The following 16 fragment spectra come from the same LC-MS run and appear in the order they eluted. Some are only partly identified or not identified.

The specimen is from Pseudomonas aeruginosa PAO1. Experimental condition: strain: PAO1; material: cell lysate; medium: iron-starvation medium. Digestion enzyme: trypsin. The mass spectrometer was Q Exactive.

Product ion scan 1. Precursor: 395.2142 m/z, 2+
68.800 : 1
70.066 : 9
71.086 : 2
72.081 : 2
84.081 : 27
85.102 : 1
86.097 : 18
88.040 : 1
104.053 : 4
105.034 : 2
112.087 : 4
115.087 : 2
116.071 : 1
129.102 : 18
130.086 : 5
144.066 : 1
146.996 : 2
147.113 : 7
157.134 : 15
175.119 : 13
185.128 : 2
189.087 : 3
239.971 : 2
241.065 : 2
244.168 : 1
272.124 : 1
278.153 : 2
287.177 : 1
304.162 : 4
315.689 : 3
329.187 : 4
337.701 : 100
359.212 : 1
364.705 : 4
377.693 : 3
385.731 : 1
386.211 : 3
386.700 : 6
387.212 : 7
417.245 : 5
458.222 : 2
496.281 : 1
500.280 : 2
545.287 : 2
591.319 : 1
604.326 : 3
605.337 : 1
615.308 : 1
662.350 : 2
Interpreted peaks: none made
Candidate peptides: not identified
Measured neutral mass: 788.414 Da

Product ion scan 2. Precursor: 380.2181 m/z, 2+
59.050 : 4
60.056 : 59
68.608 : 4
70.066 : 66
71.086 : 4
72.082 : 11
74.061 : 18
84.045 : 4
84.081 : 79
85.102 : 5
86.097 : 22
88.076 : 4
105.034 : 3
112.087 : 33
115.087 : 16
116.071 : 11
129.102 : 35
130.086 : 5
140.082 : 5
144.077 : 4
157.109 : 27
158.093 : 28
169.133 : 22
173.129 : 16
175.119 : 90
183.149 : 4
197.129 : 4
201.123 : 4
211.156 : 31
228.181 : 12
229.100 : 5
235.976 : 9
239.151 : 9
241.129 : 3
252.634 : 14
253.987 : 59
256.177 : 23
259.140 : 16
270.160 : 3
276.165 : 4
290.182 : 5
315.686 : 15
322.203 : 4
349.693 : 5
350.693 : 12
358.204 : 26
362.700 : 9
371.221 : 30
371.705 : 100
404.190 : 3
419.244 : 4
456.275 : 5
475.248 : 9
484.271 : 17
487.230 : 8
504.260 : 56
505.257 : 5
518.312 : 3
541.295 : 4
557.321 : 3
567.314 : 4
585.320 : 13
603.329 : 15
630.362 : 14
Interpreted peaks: none made
Candidate peptides: not identified
Measured neutral mass: 758.422 Da

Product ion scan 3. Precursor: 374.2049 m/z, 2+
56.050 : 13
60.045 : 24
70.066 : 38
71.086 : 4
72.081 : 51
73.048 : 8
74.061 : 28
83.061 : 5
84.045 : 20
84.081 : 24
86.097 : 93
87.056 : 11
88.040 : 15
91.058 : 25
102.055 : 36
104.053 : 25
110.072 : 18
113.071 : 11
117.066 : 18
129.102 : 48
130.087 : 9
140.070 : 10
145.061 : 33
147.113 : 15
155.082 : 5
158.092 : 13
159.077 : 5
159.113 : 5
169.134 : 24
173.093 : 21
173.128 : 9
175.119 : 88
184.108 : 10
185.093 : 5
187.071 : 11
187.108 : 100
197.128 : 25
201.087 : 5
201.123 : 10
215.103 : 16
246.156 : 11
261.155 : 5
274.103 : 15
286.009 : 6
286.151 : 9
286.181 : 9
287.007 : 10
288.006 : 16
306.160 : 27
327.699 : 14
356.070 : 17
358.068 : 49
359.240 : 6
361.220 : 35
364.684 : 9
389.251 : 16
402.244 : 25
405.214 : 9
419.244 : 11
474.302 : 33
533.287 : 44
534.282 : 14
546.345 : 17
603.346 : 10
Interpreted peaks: a1 at 60.045; immonium V at 72.081; immonium E-18 at 84.045; immonium L/I at 86.097; immonium E at 102.055; a2 at 117.066; b2 at 145.061; y1-17 at 158.092; y1 at 175.119; b3 at 274.103; y3 at 361.220; y4 at 474.302; y5 at 603.346
Candidate peptides:
#1 SGELSVR - toss-up
Measured neutral mass: 746.395 Da

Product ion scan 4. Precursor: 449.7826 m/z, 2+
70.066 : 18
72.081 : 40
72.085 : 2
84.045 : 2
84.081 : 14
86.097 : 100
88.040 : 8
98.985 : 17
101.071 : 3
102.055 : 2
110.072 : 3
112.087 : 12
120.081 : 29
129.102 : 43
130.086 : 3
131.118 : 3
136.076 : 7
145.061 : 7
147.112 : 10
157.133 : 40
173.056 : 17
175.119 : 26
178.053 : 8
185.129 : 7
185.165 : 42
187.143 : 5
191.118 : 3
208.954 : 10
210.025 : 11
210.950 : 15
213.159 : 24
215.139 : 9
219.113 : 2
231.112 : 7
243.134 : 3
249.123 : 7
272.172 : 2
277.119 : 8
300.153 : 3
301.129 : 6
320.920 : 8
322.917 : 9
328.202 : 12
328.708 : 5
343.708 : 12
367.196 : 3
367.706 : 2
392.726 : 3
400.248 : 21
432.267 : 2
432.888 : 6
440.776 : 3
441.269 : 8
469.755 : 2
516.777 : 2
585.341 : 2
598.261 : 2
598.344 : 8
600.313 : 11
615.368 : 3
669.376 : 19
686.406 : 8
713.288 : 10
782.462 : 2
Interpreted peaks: immonium V at 72.081; immonium L/I at 86.097; immonium R-17 at 112.087; int(LA-28) at 157.133; y1 at 175.119; int(LA) at 185.129; a2 at 185.165; b2 at 213.159; y6(2+) at 343.708; y7(2+) at 400.248; prec-18(2+) at 440.776; prec-17(2+) at 441.269; y5-17 at 598.344; y5 at 615.368; y6-17 at 669.376; y6 at 686.406; y7-17 at 782.462
Candidate peptides:
#1 VLAGLNRR - toss-up
Measured neutral mass: 897.551 Da

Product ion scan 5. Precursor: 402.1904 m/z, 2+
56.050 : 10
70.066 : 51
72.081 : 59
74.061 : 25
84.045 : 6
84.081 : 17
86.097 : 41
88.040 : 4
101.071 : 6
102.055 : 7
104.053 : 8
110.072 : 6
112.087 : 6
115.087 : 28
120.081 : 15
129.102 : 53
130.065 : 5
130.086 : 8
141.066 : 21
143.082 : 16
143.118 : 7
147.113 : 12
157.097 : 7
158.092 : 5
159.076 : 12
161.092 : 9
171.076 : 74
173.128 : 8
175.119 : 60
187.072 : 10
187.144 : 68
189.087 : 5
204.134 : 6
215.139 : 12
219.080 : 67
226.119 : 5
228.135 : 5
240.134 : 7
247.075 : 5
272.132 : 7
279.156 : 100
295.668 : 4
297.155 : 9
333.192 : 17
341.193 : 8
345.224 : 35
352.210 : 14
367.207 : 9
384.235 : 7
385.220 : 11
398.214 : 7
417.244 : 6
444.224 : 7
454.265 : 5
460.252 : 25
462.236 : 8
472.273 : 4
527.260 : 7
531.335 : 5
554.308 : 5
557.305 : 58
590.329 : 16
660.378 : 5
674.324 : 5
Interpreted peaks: immonium P at 70.066; immonium V at 72.081; a1 at 88.040; immonium M at 104.053; immonium R-17 at 112.087; y1-17 at 158.092; int(DA-28) at 159.076; y1 at 175.119; int(DA) at 187.072; a2 at 219.080; b2 at 247.075; y5(2+) at 279.156; y3 at 345.224; y4 at 460.252; y5 at 557.305
Candidate peptides:
#1 DMPDAVR - toss-up
Measured neutral mass: 802.366 Da

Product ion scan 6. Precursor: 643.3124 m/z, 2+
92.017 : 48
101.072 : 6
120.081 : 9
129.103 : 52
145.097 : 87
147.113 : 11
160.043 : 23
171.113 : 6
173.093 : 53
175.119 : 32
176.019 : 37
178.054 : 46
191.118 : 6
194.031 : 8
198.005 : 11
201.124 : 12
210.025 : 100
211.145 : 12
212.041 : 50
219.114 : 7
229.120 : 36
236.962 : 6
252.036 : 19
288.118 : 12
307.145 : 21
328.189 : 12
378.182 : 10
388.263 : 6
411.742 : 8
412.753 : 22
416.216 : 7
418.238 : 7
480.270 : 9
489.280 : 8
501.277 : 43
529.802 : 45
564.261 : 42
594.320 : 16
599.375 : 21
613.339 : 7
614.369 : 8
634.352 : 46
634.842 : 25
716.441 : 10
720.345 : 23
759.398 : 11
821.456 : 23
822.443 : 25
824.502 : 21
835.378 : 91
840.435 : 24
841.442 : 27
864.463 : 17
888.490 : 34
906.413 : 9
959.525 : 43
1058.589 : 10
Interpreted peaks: none made
Candidate peptides: no peptide assigned
Measured neutral mass: 1284.610 Da
Several fragments fit a peptide of similar m/z: VEVAGDKVNVTR (2+), giving y1 at 175.119; b2 at 229.120; b3 at 328.189; y4 at 489.280; y6 at 716.441; y8 at 888.490; y9 at 959.525; y10 at 1058.589

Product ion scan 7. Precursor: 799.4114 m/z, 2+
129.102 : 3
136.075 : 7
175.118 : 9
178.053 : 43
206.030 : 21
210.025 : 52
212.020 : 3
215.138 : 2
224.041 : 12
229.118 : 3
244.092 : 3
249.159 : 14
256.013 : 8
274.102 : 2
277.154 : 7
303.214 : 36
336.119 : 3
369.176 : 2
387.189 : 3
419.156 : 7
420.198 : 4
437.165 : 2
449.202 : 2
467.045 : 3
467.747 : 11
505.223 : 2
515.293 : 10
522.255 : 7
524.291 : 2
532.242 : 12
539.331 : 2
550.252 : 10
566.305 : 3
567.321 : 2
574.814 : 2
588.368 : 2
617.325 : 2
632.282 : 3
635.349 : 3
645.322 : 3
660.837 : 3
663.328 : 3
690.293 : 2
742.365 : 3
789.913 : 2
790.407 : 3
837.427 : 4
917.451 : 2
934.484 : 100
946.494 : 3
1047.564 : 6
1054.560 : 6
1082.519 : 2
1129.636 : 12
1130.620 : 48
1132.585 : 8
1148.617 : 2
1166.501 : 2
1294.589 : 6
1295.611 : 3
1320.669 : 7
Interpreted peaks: none made
Candidate peptides: unidentified
Measured neutral mass: 1596.808 Da
Several fragments fit a peptide of similar m/z: IYGDTIPGHQPDKR (2+), giving y1 at 175.118; b2 at 277.154; y2 at 303.214; b4 at 449.202; y4 at 515.293; b5 at 550.252; y7 at 837.427; y8 at 934.484; y9 at 1047.564; b10 at 1082.519; y10 at 1148.617; y12 at 1320.669

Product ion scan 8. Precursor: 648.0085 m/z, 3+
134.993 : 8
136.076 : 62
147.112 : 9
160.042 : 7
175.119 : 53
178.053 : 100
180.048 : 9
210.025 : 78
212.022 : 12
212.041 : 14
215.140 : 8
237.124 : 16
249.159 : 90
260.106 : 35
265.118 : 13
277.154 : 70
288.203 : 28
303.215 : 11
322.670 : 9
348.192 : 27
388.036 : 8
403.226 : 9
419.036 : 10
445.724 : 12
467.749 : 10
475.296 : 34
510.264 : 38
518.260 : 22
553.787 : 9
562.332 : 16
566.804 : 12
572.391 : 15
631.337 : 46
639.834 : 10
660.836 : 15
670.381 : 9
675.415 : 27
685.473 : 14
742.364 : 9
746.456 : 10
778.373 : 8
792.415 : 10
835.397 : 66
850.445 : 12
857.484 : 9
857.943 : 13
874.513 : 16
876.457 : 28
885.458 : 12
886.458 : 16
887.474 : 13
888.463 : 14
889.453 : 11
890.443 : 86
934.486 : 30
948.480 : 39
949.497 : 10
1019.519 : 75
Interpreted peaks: y1 at 147.112; y2 at 303.215; y5 at 562.332; y6 at 675.415; y7 at 746.456; y8-17 at 857.484; y16(2+) at 857.943; y8 at 874.513; b17-18(2+) at 889.453
Candidate peptides:
#1 LNDQQQAAAQQAIASTRK - very likely
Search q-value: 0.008
Organism: Pseudomonas aeruginosa
Measured neutral mass: 1941.004 Da

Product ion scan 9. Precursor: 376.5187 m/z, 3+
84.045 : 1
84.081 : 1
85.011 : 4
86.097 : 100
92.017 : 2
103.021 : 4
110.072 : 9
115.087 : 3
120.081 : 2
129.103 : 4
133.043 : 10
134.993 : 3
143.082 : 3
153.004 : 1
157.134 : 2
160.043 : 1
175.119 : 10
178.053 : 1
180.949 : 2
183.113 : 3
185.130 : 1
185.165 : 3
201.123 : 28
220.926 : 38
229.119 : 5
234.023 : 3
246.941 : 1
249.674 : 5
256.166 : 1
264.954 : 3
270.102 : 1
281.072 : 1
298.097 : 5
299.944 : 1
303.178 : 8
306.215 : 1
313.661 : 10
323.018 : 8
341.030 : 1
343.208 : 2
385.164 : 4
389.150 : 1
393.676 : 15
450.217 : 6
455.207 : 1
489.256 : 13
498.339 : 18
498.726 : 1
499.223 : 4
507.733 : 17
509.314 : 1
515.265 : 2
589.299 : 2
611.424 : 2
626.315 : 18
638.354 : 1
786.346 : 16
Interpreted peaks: immonium E-18 at 84.045; immonium H at 110.072; y1 at 175.119; y2 at 303.178; y4(2+) at 313.661; y3 at 489.256; y4 at 626.315
Candidate peptides:
#1 SEREHWQR - toss-up
Measured neutral mass: 1126.534 Da

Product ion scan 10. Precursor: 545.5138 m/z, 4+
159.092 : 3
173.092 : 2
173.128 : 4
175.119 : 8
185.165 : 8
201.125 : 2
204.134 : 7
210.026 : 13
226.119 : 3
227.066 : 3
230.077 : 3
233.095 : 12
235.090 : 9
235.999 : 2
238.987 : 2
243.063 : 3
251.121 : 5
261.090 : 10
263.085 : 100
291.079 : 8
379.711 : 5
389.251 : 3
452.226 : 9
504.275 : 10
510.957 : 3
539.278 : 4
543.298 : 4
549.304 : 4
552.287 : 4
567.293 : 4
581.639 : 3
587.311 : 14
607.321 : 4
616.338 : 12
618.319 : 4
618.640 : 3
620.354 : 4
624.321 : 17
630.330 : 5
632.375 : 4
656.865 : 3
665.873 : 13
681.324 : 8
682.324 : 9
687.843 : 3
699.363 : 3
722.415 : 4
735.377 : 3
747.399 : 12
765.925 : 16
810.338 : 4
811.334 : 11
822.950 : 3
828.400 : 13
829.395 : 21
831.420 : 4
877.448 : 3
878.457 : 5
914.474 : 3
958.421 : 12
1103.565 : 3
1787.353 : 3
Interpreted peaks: none made
Candidate peptides: not identified
Measured neutral mass: 2178.026 Da

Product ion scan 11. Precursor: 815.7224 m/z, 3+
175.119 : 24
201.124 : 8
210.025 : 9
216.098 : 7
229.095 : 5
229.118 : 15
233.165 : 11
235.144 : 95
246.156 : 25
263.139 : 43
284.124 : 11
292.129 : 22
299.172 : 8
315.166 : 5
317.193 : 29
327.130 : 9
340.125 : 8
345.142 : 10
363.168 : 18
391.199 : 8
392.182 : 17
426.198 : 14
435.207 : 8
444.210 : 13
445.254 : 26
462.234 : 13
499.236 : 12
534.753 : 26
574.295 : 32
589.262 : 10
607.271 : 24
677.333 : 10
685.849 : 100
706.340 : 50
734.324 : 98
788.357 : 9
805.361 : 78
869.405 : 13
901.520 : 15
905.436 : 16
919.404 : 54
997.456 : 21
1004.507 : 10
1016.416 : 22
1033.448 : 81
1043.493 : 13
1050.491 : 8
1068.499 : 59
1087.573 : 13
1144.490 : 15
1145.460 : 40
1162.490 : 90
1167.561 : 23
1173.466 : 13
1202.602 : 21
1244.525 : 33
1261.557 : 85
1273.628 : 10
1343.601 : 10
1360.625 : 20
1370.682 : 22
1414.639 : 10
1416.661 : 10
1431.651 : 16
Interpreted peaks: none made
Candidate peptides: none found
Measured neutral mass: 2444.145 Da

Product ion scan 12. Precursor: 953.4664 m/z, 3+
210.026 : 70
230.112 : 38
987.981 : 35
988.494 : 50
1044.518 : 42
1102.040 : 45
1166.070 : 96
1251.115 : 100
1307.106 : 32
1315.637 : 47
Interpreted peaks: b2 at 230.112; y18(2+) at 987.981; y19(2+) at 1044.518; y21(2+) at 1166.070; y23(2+) at 1251.115
Candidate peptides:
#1 TQQGIENLTNAEAAEVIAQDRESSQR - toss-up
Measured neutral mass: 2857.377 Da

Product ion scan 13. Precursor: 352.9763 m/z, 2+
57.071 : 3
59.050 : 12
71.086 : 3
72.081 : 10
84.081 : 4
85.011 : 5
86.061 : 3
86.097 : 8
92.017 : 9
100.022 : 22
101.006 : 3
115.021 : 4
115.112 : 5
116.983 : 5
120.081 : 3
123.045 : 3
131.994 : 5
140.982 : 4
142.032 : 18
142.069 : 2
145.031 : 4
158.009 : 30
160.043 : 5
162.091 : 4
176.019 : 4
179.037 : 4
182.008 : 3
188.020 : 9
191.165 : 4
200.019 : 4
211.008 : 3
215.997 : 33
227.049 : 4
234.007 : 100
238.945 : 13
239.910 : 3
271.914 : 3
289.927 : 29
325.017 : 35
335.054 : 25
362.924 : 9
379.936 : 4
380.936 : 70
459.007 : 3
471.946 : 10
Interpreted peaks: none made
Candidate peptides: unidentified
Measured neutral mass: 703.938 Da

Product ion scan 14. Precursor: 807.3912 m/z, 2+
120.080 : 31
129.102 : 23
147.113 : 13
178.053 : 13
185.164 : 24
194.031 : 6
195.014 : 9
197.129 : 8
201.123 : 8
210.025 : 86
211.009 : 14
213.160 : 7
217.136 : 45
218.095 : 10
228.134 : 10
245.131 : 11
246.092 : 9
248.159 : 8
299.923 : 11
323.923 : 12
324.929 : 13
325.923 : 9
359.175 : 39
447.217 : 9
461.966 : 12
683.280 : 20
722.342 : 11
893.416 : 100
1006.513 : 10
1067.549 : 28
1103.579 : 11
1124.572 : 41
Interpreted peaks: immonium F at 120.080; y1-18 at 129.102; y1 at 147.113; a2 at 217.136; b2 at 245.131; int(MGG) at 246.092; y2 at 248.159; b3 at 359.175; y10 at 1067.549; y11 at 1124.572
Candidate peptides:
#1 MINMGGGFPANYITK - very likely
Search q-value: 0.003
Organism: Pseudomonas aeruginosa
Measured neutral mass: 1612.768 Da

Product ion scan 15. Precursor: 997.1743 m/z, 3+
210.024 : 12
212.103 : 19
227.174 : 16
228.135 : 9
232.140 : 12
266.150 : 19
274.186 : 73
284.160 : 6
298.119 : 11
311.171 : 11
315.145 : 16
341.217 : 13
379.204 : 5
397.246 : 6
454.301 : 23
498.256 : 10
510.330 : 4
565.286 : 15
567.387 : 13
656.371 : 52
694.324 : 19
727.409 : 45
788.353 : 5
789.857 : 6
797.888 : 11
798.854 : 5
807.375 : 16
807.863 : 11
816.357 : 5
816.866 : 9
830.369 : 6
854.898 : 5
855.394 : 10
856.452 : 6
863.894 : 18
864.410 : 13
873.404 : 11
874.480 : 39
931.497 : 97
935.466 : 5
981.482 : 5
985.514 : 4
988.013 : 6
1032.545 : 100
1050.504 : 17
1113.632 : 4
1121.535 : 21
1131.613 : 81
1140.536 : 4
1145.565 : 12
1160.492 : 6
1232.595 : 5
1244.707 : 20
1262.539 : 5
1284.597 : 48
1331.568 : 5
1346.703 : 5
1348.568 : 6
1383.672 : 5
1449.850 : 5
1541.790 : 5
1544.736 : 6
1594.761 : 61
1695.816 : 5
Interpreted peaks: none made
Candidate peptides: no reliable match
Measured neutral mass: 2988.501 Da
Several fragments fit a peptide of similar m/z: WQDNGEDKSVTSPVSLIVTGFAPVADVR (3+), giving y2 at 274.186; b2 at 315.145; y6 at 656.371; y7 at 727.409; y8 at 874.480; y9 at 931.497; y10 at 1032.545; y11 at 1131.613; y12 at 1244.707

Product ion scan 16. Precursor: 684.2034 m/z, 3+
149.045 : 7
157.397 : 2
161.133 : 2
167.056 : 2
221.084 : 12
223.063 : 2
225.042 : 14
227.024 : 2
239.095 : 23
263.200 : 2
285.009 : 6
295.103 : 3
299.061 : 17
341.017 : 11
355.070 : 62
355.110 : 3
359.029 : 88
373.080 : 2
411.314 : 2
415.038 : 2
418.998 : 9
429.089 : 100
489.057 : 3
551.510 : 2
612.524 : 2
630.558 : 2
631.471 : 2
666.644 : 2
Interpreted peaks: none made
Candidate peptides: unknown
Measured neutral mass: 2049.588 Da